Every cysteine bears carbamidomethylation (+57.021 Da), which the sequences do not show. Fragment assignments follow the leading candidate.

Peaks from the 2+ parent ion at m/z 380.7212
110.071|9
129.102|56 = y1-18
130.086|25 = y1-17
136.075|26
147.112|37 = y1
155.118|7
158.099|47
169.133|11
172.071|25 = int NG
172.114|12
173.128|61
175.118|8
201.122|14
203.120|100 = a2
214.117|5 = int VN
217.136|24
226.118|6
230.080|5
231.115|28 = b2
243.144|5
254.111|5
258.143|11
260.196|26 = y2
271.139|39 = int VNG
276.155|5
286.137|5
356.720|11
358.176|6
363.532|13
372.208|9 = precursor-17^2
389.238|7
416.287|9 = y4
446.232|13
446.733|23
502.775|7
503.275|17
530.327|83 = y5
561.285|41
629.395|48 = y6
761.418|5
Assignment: MVNGVLK
P(correct): 0.99
Elemental formula: C33H61N9O9S
Monoisotopic mass: 759.4313 Da
Share of listed intensity explained: 55%
Bond coverage: 5 of 6
Protein: SWI/SNF-related matrix-associated actin-dependent regulator of chromatin subfamily A member 4 (SMARCA4, P51532)
Location: 749-755
Protein's organism: Homo sapiens
Neutral mass: 759.428 Da
Specificity: one end was not made by the enzyme
Order taken from the database: G4-V5

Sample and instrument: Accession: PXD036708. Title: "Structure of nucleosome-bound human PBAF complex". Organism: Homo sapiens. The sample: strain: Expi293F; material: purified recombinant PBAF complex bound to acetylated nucleosome; treatment: DSS cross-linking with ADP-BeF3. Digestion of the proteins employed trypsin. The fragmentation method was HCD, and the measurements were made on Q Exactive.